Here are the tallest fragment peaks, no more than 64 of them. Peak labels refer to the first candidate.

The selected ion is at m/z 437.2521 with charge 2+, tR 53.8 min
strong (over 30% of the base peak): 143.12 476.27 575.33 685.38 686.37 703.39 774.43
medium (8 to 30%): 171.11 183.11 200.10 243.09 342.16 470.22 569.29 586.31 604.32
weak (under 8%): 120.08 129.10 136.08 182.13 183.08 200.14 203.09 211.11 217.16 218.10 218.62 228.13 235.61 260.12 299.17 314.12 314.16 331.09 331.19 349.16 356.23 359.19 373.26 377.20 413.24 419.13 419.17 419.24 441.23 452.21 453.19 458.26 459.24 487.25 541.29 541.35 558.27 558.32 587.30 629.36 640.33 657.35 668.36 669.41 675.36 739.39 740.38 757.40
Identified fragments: 217.16 y2 +VV; 373.26 y3 +R; 476.27 y4 +C; 575.33 y5 +V; 703.39 y6 +Q; 774.43 y7 +A; 171.11 b2 +VA; 299.17 b3 +Q; 657.35 b6 +VCR; 356.23 y3-NH3; 458.26 y4-H2O; 459.24 y4-NH3; 686.37 y6-NH3; 757.40 y7-NH3; 640.33 b6-NH3; 739.39 b7-NH3; 143.12 a2; 629.36 a6; 200.10 internal AQ; 200.14 internal QV-CO; 203.09 internal VC; 228.13 internal QV; 260.12 internal CR; 359.19 internal VCR; 487.25 internal QVCR
Suggested sequence: VAQVCRVV
Certainty: confident
Monoisotopic mass: 872.4902 Da | Backbone bonds with an ion: 6 of 7 | Protein's organism: Homo sapiens | Residues whose order the peaks leave open: none

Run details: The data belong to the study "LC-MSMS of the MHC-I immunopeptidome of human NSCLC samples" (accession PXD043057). The origin of the sample is Homo sapiens. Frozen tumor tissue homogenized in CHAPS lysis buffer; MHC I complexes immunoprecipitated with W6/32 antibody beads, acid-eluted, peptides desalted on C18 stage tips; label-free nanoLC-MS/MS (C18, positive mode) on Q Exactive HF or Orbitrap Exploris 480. The workflow contained no protease digestion step.